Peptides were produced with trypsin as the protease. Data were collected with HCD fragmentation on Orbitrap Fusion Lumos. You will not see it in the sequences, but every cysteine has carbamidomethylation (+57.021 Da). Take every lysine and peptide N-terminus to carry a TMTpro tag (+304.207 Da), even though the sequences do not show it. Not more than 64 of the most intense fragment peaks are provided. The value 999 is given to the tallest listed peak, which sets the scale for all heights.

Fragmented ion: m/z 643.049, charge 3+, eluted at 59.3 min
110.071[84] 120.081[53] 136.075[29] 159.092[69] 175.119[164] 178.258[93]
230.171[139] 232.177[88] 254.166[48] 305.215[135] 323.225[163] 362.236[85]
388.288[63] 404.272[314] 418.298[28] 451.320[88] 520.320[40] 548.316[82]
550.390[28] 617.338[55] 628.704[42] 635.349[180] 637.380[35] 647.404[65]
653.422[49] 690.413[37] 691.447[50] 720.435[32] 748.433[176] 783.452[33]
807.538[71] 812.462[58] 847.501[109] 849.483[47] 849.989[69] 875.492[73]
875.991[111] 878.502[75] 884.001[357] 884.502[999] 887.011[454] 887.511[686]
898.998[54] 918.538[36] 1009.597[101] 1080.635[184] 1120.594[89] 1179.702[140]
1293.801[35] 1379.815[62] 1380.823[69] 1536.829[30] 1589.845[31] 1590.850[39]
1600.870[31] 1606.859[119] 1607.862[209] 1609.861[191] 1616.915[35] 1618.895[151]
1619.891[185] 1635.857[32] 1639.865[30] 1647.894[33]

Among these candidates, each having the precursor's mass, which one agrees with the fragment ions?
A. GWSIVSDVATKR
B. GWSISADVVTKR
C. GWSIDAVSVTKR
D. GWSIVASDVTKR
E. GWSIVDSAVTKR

Option D. The matched b and y ions number 11 for A, 12 for B, 12 for C, 16 for D and 14 for E.

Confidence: very strong
Fragment assignments: 159.092 is Imm-W, 175.119 is y1, 305.215 is intact tag, 362.236 is b1, 404.272 is y4²⁺, 520.320 is a2, 548.316 is b2, 617.338 is b3-H2O, 635.349 is b3, 690.413 is y10²⁺, 691.447 is y3-NH3, 720.435 is a4, 748.433 is b4, 783.452 is y11²⁺, 807.538 is y4, 847.501 is b5, 918.538 is b6, 1009.597 is y6, 1080.635 is y7, 1120.594 is b8, 1179.702 is y8, 1379.815 is y10, 1380.823 is y10 isotope